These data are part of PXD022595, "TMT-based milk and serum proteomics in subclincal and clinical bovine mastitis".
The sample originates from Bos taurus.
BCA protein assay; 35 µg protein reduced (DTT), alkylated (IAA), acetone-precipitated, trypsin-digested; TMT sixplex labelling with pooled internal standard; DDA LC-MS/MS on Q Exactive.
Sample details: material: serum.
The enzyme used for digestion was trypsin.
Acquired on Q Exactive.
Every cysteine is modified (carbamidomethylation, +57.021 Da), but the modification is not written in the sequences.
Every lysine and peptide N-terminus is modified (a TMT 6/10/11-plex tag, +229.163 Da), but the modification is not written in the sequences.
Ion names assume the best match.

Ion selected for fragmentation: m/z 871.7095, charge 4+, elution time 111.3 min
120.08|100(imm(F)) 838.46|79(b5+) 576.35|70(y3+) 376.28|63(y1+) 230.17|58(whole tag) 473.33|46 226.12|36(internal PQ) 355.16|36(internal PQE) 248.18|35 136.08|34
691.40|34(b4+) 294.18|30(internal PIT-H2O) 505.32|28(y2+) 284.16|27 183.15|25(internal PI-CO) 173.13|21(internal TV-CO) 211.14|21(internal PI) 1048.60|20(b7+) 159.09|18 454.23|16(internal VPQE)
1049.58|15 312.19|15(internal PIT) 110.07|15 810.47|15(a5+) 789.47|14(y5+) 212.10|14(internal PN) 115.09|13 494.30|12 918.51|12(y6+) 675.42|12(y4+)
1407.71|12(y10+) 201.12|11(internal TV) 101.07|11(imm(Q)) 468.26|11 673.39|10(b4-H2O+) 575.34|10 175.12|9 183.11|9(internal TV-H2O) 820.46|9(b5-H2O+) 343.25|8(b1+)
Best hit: LFNSFPITVTVPQEVSSPNFMENVAEK via the M+1 peak (90%)
Modified residues: only the fixed ones; Formula: C153[13C]8H250N34[15N]2O47S; Calculated monoisotopic mass: 3481.8209 Da; Measured neutral mass: 3482.809 Da (M+1 peak)